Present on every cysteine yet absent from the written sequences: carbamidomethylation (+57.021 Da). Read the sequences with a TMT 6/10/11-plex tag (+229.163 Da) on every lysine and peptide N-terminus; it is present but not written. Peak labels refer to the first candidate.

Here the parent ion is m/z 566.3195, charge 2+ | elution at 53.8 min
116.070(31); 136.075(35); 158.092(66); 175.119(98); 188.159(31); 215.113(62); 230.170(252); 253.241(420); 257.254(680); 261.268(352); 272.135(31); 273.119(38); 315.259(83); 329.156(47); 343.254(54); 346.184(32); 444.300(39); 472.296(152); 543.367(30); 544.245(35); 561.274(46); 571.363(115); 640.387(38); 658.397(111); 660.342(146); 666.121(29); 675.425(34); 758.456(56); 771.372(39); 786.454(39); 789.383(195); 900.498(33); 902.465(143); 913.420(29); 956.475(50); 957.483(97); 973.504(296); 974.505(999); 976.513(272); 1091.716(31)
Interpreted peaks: [(230.170, "intact tag"), (789.383, "y8"), (472.296, "b2"), (660.342, "y7"), (571.363, "b3"), (658.397, "b4"), (175.119, "y1"), (315.259, "a1"), (158.092, "y1-17"), (215.113, "y2-17"), (758.456, "a5"), (343.254, "b1"), (329.156, "y4-17"), (561.274, "y6"), (786.454, "b5"), (444.300, "a2"), (771.372, "y8-18"), (273.119, "internal SQG"), (640.387, "b4-18"), (544.245, "y6-17"), (900.498, "b7"), (346.184, "y4"), (272.135, "y3-17"), (543.367, "a3")]
Suggested sequence: IEVSQGGGR
Conf.: 99%
Calculated monoisotopic mass: 1130.6247 Da
Bonds covered: 7 of 8
From protein: Vitelline membrane outer layer 1-like protein (MGAL_10B064031, A0A8B6E1P9)
Protein positions: 58-66
Organism: Mytilus galloprovincialis
Observed mass: 1130.624 Da
Order not fixed by the main ion series: none

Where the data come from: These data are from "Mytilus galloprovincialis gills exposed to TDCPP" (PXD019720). Organism(s): Mytilus galloprovincialis. Sample details: run type: fraction series; material: gills; mixed conditions: control, solvent control (acetone) and TDCPP 10 µg/L at 7 and 28 days; extract: high pH reversed-phase peptide fraction; fraction: fraction 3. The digest was prepared with trypsin. Data acquired on LTQ Orbitrap Elite.